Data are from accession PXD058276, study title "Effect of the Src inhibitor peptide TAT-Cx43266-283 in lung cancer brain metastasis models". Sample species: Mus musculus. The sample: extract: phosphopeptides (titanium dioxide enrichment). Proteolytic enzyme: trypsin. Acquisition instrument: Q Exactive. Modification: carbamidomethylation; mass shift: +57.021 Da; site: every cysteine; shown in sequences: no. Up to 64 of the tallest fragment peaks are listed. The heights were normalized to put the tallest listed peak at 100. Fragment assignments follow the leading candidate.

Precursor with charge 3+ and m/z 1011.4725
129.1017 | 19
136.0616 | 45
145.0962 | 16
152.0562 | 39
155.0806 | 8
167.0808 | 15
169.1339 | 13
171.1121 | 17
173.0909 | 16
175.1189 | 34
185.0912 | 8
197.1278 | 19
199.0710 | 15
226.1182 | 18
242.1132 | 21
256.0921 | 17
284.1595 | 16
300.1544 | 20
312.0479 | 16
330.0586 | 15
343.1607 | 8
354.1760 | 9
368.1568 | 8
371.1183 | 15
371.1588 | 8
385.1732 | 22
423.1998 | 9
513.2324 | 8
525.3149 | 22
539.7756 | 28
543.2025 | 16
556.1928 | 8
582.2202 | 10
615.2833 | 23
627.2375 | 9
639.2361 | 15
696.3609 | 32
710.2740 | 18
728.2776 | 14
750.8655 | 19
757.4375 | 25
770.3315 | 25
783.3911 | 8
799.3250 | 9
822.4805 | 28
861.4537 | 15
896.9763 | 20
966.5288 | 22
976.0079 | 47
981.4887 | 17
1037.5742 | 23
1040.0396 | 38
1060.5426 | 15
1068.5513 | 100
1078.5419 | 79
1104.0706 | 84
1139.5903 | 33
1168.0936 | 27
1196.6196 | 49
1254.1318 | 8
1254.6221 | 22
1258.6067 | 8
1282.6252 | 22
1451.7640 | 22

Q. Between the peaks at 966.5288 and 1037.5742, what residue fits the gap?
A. For a gap of 71.0454, the match is alanine (A), with residue mass 71.0371.

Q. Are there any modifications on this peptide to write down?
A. Yes, it carries phosphorylation on S3.

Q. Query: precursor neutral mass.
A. A neutral mass of 3031.396 Da follows from (m/z − 1.00728) × 3.

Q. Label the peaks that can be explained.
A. y_1 (175.1189) | y_5 (525.3149) | y_8 (822.4805) | y_10 (966.5288) | y_11 (1037.5742) | y_15 (1451.7640) | y_18++ (861.4537) | y_19++ (896.9763) | y_21++ (976.0079) | y_23++ (1040.0396) | y_24++ (1068.5513) | y_25++ (1104.0706) | y_26++ (1139.5903) | y_27++ (1168.0936) | y_28++ (1196.6196) | y_29++ (1254.1318) | y_30++ (1282.6252) | b_2 (173.0909) | b_2-H2O (155.0806) | b_3-H3PO4 (242.1132) | b_4-H3PO4 (371.1588) | b_6-H3PO4 (543.2025) | b_9-H3PO4 (728.2776) | b_10-H3PO4 (799.3250) | a_2 (145.0962) | internal SP-H2O (167.0808) | internal PV-CO (169.1339) | internal VA (171.1121) | internal SP (185.0912) | internal PV (197.1278)

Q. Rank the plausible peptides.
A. TAS(ph)EGDGGAAGGAGTAGGRPMSVAGSPLSPGPVR, good; or T(ph)ASEGDGGAAGGAGTAGGRPMSVAGSPLSPGPVR, speculative
Localization is not certain.

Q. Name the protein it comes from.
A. Insulin receptor substrate 2 (Irs2, P81122), residues 360 to 393.